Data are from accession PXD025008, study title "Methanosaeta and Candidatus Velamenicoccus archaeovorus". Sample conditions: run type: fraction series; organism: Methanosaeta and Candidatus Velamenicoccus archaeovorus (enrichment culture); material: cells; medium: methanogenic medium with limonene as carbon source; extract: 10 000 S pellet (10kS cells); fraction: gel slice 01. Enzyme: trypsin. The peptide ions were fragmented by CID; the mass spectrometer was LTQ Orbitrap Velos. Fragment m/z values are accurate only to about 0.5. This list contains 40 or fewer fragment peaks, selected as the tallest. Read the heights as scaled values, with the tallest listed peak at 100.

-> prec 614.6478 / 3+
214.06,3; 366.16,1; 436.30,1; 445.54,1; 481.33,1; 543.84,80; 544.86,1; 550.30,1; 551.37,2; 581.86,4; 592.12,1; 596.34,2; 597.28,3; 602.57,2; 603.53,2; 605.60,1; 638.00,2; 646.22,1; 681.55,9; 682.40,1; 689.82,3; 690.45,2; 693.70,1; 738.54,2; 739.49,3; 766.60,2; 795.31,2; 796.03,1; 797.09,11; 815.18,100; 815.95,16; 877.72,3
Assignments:
m/z 638.00: y11^2
m/z 681.55: y12^2
m/z 766.60: y14^2
m/z 815.18: y15^2
m/z 581.86: y16^3
m/z 214.06: b2
m/z 739.49: y7-17
m/z 543.84: b10^2 or y15^3
Call: VNPGISFSHFDLANPAR
Confidence: 0.90
Not ruled out: n/a
Modified residues: none | Chemical formula: C83H124N24O24 | Error: -0.2 ppm | Cleavages seen: 5 of 16 | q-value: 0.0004 | Residues the ladder does not order: G4-I5, F7-R17